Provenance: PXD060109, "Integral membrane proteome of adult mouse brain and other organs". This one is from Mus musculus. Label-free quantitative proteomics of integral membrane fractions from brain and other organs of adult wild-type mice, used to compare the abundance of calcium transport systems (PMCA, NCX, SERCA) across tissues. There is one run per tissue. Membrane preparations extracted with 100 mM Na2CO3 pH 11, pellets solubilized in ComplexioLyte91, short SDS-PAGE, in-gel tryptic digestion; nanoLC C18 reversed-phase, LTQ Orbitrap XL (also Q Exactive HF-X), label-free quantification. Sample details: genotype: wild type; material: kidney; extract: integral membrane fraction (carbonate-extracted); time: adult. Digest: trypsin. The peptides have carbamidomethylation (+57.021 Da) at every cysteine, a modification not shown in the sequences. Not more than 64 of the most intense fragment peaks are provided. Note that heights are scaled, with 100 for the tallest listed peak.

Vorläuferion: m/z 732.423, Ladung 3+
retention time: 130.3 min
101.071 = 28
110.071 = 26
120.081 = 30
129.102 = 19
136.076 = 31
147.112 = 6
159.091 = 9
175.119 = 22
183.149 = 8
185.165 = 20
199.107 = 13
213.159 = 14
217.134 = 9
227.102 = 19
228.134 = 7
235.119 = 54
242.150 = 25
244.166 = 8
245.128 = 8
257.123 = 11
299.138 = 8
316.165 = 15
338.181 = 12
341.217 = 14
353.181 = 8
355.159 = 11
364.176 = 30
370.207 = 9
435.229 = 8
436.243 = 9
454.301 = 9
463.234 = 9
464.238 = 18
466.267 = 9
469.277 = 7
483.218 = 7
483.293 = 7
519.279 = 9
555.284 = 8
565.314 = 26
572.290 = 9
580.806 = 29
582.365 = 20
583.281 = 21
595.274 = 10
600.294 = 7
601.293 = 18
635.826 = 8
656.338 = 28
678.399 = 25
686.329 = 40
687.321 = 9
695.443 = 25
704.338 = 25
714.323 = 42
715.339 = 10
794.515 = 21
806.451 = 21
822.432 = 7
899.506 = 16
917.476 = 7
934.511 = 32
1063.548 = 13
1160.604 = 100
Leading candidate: VLQQLLVLQPEQQLNIYR
Estimated confidence: 99%
Mods: none
Theoretical neutral mass: 2194.2474 Da
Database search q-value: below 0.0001
Source protein: Phosphatidate cytidylyltransferase 1 (Cds1, P98191)
Location: 426-443
Species: Mus musculus
Precursor neutral mass: 2194.247 Da
Order taken from the database: V1-L2, L8-Q9, N15-I16
Peak annotations: 175.119: y1, 338.181: y2, 565.314: y4, 678.399: y5, 806.451: y6, 934.511: y7, 1063.548: y8, 1160.604: y9, 580.806: y9++, 213.159: b2, 341.217: b3, 469.277: b4, 582.365: b5, 695.443: b6, 794.515: b7, 917.476: y7-NH3, 572.290: y9-NH3++, 635.826: y10-H2O++, 185.165: a2, 355.159: internal-QPE, 370.207: internal-LQQ, 454.301: internal-QLLV, 483.218: internal-QPEQ, 483.293: internal-LQQL, 101.071: Q immonium, 136.076: Y immonium